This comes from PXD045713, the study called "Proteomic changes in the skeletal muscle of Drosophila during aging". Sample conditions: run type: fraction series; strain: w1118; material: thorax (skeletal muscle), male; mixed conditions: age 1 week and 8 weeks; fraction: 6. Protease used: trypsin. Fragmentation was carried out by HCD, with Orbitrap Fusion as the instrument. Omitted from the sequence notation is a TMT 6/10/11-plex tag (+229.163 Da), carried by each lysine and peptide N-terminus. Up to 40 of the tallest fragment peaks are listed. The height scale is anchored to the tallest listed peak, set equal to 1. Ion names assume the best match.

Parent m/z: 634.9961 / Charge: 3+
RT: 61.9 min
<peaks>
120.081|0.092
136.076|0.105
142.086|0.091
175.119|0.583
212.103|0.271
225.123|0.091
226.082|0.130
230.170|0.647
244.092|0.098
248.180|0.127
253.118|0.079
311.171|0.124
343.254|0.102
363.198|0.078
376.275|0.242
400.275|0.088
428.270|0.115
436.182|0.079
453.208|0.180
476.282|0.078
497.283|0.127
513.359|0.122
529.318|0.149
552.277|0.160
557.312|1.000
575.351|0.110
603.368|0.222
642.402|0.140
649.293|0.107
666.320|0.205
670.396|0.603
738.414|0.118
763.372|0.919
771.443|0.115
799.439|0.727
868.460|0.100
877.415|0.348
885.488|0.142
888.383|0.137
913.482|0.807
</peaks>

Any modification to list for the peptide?
Negative.

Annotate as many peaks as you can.
175.119 -> y1 +R | 453.208 -> y3 +YD | 552.277 -> y4 +V | 666.320 -> y5 +N | 763.372 -> y6 +P | 877.415 -> y7 +N | 428.270 -> b2 +PT | 557.312 -> b3 +E | 670.396 -> b4 +I | 799.439 -> b5 +E | 913.482 -> b6 +N | 436.182 -> y3-NH3 | 649.293 -> y5-NH3 | 400.275 -> a2 | 529.318 -> a3 | 642.402 -> a4 | 771.443 -> a5 | 885.488 -> a6 | 212.103 -> internal-NP | 226.082 -> internal-EN-H2O | 244.092 -> internal-EN | 311.171 -> internal-PNV | 136.076 -> Y immonium | 230.170 -> cleaved tag

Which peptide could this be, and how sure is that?
PTEIENINPNVYDR 99%

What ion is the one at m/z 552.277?
The peak at m/z 552.277 belongs to y4, i.e. the last 4 residues (VYDR), charge 1+.

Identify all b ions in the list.
b2, b3, b4, b5 and b6.

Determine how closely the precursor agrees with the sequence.
The calculated m/z comes out at 634.9968, for an error of -1.1 ppm.